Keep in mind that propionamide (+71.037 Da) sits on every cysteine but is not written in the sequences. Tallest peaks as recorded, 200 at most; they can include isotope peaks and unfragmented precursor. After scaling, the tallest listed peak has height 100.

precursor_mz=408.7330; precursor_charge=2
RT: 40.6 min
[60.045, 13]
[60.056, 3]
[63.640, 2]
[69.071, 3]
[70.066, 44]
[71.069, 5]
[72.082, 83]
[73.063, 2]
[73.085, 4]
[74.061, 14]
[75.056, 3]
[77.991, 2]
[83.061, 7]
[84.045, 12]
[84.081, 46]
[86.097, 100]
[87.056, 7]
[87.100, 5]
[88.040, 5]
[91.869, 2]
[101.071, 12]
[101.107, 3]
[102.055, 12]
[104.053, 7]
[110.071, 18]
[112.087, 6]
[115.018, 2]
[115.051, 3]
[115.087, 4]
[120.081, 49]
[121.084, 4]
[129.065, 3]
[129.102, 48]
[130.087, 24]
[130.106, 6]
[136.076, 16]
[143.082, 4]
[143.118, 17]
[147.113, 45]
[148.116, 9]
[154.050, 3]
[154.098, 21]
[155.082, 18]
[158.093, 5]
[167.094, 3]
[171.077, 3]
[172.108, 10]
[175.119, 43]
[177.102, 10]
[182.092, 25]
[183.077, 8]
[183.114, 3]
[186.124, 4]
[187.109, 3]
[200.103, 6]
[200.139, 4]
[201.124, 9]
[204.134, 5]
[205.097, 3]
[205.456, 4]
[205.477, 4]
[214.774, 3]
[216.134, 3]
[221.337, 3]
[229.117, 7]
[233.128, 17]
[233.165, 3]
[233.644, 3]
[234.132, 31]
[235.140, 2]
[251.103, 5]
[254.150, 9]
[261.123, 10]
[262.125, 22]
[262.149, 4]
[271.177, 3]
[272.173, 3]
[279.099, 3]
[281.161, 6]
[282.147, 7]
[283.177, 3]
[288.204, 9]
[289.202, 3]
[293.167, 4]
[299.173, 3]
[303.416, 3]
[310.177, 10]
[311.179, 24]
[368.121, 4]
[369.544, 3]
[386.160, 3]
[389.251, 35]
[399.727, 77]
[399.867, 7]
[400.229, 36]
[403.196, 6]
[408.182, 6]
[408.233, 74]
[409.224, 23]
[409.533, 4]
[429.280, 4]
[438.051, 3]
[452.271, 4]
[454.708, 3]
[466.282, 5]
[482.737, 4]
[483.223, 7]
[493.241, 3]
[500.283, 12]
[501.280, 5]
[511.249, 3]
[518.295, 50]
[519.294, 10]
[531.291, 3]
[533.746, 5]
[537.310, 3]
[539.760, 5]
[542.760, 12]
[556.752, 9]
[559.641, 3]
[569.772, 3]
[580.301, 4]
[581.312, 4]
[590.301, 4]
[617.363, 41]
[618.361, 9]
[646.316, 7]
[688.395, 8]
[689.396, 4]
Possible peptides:
#1 QAVETLR | secure, 99%
Chemical formula: C34H61N11O12
Monoisotopic mass: 815.4501 Da
Share of listed intensity explained: 43%
Bond coverage: 6 of 6
From protein: Tyrosine-protein phosphatase non-receptor type 13 (PTPN13, Q12923)
Protein positions: 1433-1439
Observed mass: 815.451 Da
Annotated peaks: immonium L/I = 86.097, immonium V = 72.082, prec-H2O²⁺ = 399.727, y4 = 518.295, y1 = 175.119, y5 = 617.363, prec-H2O²⁺ M+1 = 400.229, y3 = 389.251, b2-H2O = 182.092, immonium T = 74.061, immonium E-H2O = 84.045, immonium E = 102.055, a1 = 101.071, y4-H2O = 500.283, a2 = 172.108, y4 M+1 = 519.294, y5 M+1 = 618.361, y2 = 288.204, VE-CO internal = 201.124, b2-NH3 = 183.077, y6 = 688.395, VE internal = 229.117, b3-NH3 = 282.147, b2 = 200.103, b3-H2O = 281.161, immonium R-NH3 = 112.087, immonium L/I M+1 = 87.100, y1-NH3 = 158.093, immonium V M+1 = 73.085, y6 M+1 = 689.396, b5-H2O = 511.249, a3 = 271.177, b3 = 299.173

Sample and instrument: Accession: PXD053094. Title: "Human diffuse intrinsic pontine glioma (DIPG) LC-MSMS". organism=Homo sapiens. Experimental condition: material: anti-Flag immunoprecipitate from whole-cell lysate; extract: Flag affinity pull-down, SDS-PAGE gel bands. Digestion enzyme: trypsin. The instrument was Q Exactive HF, and the fragmentation method was HCD.